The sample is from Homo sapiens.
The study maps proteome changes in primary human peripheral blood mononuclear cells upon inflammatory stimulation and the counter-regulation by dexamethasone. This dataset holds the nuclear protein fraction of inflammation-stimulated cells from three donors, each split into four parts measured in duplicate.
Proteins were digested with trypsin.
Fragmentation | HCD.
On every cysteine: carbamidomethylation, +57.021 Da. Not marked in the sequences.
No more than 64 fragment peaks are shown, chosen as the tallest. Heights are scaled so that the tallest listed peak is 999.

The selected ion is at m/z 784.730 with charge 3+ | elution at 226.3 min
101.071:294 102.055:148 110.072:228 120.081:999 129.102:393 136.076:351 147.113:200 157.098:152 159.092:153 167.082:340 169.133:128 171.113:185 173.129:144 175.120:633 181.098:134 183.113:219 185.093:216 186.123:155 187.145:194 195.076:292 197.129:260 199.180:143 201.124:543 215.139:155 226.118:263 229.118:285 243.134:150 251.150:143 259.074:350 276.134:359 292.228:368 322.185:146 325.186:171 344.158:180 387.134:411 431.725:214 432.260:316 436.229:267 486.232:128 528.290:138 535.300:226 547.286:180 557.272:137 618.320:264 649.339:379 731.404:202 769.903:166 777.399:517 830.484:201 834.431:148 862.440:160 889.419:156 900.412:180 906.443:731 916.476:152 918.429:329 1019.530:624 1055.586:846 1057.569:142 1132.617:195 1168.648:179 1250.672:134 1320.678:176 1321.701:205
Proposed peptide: EVFQASANALSTLLEQNVNFR isolated at M+1
Chance of being right: 0.70
Could also be: EVFQASAN(deam)ALSTLLEQNVNFR 0.20
A deamidated peptide is hard to tell from a heavier isotope of the unmodified one.
Measured neutral mass: 2351.168 Da (M+1 peak)
Peak labels (first sequence): 101.071 imm Q, 102.055 a1, 120.081 imm F, 175.120 y1, 201.124 a2, 229.118 b2, 322.185 y2, 344.158 int. ASAN, 436.229 y3, 486.232 b4-H2O, 535.300 y4, 557.272 b5-H2O, 649.339 y5, 777.399 y6, 889.419 y7-NH3, 900.412 b9-H2O, 906.443 y7, 918.429 b9, 1019.530 y8, 1132.617 y9, 1320.678 y11